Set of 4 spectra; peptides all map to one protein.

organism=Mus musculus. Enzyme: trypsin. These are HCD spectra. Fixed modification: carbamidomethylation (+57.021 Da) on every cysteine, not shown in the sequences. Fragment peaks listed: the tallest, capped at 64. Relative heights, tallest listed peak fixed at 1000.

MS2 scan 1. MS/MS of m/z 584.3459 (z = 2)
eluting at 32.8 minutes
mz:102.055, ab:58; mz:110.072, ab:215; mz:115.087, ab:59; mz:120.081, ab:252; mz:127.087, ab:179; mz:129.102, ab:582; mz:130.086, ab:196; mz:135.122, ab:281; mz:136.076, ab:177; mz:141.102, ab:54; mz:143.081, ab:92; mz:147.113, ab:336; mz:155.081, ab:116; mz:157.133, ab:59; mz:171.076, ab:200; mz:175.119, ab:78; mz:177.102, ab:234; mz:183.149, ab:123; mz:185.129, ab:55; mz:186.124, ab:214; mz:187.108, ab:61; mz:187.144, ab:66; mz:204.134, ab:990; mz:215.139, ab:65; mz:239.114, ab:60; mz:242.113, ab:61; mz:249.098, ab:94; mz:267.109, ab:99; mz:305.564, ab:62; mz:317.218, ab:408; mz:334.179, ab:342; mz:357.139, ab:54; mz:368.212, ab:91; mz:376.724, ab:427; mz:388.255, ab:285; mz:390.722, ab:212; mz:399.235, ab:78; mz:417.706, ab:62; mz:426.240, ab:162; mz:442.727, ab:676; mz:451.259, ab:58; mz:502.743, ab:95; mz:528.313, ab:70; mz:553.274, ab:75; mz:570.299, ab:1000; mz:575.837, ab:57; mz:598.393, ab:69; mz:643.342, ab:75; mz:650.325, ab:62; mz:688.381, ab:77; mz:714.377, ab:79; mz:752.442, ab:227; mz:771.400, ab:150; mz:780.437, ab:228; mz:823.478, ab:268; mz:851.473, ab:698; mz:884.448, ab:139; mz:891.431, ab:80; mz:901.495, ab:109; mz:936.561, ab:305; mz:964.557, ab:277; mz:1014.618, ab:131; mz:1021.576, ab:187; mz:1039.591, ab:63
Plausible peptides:
1. RLEGNPIALGK, 0.99
Assigned peaks: 147.113 is y1 +K, 204.134 is y2 +G, 317.218 is y3 +L, 388.255 is y4 +A, 598.393 is y6 +PI, 399.235 is b3 +RLE, 570.299 is b5 +GN, 334.179 is b6 2+ +P, 780.437 is b7 +I, 390.722 is b7 2+, 851.473 is b8 +A, 426.240 is b8 2+, 964.557 is b9 +L, 1021.576 is b10 +G, 129.102 is y1-H2O, 130.086 is y1-NH3, 186.124 is y2-H2O, 187.108 is y2-NH3, 553.274 is b5-NH3, 650.325 is b6-NH3, 752.442 is a7, 823.478 is a8, 936.561 is a9, 575.837 is precursor-NH3 2+, 157.133 is int(IA-CO), 185.129 is int(IA), 102.055 is imm. E

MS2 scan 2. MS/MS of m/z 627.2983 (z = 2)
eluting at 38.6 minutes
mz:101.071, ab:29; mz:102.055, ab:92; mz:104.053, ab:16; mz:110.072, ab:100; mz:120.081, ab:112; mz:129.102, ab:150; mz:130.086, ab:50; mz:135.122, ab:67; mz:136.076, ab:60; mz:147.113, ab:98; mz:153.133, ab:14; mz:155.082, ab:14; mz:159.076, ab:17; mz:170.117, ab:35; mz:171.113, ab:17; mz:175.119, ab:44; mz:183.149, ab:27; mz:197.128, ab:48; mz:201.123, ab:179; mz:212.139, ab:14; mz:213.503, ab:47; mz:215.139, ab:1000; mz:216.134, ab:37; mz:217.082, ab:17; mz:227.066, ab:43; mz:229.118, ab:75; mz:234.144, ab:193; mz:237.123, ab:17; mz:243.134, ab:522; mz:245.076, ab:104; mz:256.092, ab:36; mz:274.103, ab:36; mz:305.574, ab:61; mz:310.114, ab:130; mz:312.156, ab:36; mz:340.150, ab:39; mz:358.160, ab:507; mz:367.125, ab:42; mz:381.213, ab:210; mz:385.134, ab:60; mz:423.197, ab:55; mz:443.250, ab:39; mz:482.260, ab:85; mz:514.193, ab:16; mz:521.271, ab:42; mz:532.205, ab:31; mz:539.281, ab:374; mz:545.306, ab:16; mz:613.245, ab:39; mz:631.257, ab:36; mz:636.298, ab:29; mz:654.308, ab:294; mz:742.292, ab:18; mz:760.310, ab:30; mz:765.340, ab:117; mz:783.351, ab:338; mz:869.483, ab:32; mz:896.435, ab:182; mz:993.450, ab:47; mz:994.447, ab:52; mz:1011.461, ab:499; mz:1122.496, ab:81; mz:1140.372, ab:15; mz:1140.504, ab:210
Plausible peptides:
1. IEDIEDGTFSK, 0.99
Assigned peaks: 147.113 is y1 +K, 234.144 is y2 +S, 381.213 is y3 +F, 482.260 is y4 +T, 539.281 is y5 +G, 654.308 is y6 +D, 783.351 is y7 +E, 896.435 is y8 +I, 1011.461 is y9 +D, 1140.504 is y10 +E, 243.134 is b2 +IE, 358.160 is b3 +D, 129.102 is y1-H2O, 130.086 is y1-NH3, 216.134 is y2-H2O, 521.271 is y5-H2O, 636.298 is y6-H2O, 765.340 is y7-H2O, 993.450 is y9-H2O, 1122.496 is y10-H2O, 340.150 is b3-H2O, 215.139 is a2, 159.076 is int(GT), 201.123 is int(DI-CO), 217.082 is int(ED-CO), 227.066 is int(ED-H2O), 229.118 is int(DI), 245.076 is int(ED), 256.092 is int(DGT-H2O), 274.103 is int(DGT), 102.055 is imm. E, 120.081 is imm. F, 994.447 is y9-H2O M+1

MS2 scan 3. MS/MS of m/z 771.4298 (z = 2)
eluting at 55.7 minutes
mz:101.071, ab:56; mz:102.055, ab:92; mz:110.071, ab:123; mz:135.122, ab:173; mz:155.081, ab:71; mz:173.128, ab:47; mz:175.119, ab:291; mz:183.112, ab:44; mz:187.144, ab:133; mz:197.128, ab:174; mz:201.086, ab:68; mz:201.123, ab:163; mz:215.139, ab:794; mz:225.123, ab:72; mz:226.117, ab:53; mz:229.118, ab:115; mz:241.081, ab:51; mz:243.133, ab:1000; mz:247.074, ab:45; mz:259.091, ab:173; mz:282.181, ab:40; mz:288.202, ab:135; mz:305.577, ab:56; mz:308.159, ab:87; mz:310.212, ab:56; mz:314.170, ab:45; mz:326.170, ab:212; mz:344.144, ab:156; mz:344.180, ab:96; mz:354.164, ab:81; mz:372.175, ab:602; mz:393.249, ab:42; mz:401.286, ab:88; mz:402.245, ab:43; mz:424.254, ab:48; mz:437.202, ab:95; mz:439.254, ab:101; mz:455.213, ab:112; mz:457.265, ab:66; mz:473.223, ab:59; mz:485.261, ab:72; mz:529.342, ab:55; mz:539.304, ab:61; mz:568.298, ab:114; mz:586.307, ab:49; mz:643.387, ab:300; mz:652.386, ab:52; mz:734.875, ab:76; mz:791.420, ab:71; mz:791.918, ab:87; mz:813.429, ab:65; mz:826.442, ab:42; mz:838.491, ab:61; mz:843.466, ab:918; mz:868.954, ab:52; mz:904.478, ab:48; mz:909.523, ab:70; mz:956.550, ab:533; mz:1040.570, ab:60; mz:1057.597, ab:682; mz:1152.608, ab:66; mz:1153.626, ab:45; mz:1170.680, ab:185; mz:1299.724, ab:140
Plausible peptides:
1. LEELTLAENQLLR, 0.99
Assigned peaks: 175.119 is y1 +R, 288.202 is y2 +L, 401.286 is y3 +L, 529.342 is y4 +Q, 643.387 is y5 +N, 843.466 is y7 +AE, 956.550 is y8 +L, 1057.597 is y9 +T, 1170.680 is y10 +L, 1299.724 is y11 +E, 243.133 is b2 +LE, 372.175 is b3 +E, 485.261 is b4 +L, 586.307 is b5 +T, 826.442 is y7-NH3, 1040.570 is y9-NH3, 225.123 is b2-H2O, 354.164 is b3-H2O, 568.298 is b5-H2O, 215.139 is a2, 344.180 is a3, 457.265 is a4, 201.086 is int(AE), 241.081 is int(EE-H2O), 259.091 is int(EE), 314.170 is int(LAE), 473.223 is int(EELT), 101.071 is imm. Q, 102.055 is imm. E

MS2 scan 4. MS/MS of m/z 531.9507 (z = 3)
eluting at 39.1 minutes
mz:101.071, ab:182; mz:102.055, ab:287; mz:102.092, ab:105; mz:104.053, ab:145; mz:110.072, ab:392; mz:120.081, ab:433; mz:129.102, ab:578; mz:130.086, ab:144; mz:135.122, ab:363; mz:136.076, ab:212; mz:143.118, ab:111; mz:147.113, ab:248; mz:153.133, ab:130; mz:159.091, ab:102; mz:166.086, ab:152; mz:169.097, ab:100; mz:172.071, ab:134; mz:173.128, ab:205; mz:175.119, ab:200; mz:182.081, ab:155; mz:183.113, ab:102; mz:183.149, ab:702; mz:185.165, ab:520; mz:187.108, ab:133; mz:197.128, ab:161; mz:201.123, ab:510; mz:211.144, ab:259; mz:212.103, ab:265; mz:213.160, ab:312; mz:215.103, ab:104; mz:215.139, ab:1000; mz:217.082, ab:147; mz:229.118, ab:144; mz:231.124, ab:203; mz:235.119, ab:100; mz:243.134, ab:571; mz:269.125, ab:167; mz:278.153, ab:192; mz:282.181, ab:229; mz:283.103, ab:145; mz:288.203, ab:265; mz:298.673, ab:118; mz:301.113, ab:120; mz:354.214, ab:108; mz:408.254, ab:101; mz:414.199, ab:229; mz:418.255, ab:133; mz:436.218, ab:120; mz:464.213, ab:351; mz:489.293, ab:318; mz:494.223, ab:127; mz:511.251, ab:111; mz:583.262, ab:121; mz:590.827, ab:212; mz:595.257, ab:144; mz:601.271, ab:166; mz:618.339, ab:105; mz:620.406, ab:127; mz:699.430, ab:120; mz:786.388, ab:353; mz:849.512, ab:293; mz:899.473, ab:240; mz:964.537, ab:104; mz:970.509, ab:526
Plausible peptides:
1. LEGNPIALGKHPNSF, 0.99
Assigned peaks: 166.086 is y1 +F, 464.213 is y4 +PNS, 601.271 is y5 +H, 786.388 is y7 +GK, 899.473 is y8 +L, 970.509 is y9 +A, 590.827 is y11 2+ +PI, 243.134 is b2 +LE, 414.199 is b4 +GN, 511.251 is b5 +P, 583.262 is y5-H2O, 494.223 is b5-NH3, 215.139 is a2, 269.125 is int(GNP), 282.181 is int(PIA), 283.103 is int(EGN-H2O), 301.113 is int(EGN), 102.055 is imm. E, 110.072 is imm. H, 120.081 is imm. F

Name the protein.
Mimecan (Ogn, Q62000).

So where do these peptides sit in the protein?
IEDIEDGTFSK (155-165), LEELTLAENQLLR (169-181), RLEGNPIALGK (271-281), LEGNPIALGKHPNSF (272-286).

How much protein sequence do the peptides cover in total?
40 of the 298 residues, or 13%.